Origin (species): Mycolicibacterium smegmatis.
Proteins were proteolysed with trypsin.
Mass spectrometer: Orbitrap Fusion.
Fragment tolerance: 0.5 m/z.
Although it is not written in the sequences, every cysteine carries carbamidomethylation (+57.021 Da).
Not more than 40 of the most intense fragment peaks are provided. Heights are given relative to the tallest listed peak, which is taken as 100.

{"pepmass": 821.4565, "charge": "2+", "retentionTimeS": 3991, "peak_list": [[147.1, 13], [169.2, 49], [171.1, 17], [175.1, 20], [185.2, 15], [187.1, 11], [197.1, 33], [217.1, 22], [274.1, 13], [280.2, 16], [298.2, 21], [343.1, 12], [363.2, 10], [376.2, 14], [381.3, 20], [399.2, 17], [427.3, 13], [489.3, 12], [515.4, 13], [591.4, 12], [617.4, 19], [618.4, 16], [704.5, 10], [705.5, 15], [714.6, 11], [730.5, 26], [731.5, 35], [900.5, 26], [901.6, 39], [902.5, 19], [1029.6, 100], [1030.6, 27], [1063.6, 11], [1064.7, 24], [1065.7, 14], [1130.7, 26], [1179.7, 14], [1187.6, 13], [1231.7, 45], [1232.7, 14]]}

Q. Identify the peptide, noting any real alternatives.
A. ITPVTTPEVISTVER
Conf.: almost certain

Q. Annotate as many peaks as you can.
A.
- 175.1: y1
- 187.1: a2
- 197.1: b2-H2O
- 515.4: y9 2+
- 591.4: y5
- 704.5: y6
- 714.6: y13 2+
- 1029.6: y9
- 1030.6: y9 iso1
- 1130.7: y10
- 1231.7: y11
- 1232.7: y11 iso1

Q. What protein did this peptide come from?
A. Mannitol dehydrogenase (MSMEI_5426, I7G880), residues 236 to 250 (shared; other genes: 1).

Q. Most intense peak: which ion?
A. m/z 1029.6 represents y9, namely the last 9 residues (PEVISTVER), charge 1+.

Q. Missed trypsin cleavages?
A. The peptide contains none.